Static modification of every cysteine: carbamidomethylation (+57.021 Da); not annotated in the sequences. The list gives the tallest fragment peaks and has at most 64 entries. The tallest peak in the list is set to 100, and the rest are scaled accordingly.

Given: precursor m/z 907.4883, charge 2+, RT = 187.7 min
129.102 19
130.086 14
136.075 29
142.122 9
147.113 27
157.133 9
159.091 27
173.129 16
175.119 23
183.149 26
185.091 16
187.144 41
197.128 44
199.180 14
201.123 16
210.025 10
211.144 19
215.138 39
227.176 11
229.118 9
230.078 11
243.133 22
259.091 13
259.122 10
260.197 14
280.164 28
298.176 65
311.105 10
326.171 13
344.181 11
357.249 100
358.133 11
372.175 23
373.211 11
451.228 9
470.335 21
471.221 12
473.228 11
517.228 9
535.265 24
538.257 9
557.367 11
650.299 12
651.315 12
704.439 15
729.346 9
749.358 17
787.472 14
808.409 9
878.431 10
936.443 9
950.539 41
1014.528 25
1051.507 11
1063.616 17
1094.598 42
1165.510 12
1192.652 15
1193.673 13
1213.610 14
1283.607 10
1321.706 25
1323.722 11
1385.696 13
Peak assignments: {"y1": 147.11, "y2": 260.20, "y3": 357.25, "y4": 470.34, "y5": 557.37, "y6": 704.44, "y8": 1014.53, "y11": 1385.70, "b2": 215.14, "y1-H2O": 129.10, "y1-NH3": 130.09, "y7-CH4SO": 787.47, "y8-CH4SO": 950.54, "y9-CH4SO": 1063.62, "y10-CH4SO": 1192.65, "y11-CH4SO": 1321.71, "b2-H2O": 197.13, "b3-H2O": 298.18, "a2": 187.14, "int TLE-H2O": 326.17, "int TLE": 344.18, "int LEE": 372.18, "Imm-Y": 136.08}
Likeliest peptide: ITTLEEIYM[Oxidation]FSLPIK [very strong]
Modifications: oxidation on M9 | Chemical formula: C85H136N16O25S | Theoretical neutral mass: 1812.9583 Da | Precursor mass error: +2.1 ppm | Share of listed intensity explained: 52% | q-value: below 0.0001 | Protein's organism: Schistosoma mansoni

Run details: The biological material was derived from Schistosoma mansoni. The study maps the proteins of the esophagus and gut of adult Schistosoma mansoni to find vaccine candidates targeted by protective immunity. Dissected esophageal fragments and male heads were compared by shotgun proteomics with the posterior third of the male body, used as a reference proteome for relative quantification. Conditions of this sample: material: male head; time: adult, 45 days after mouse infection; sex: male. For digestion, trypsin was used.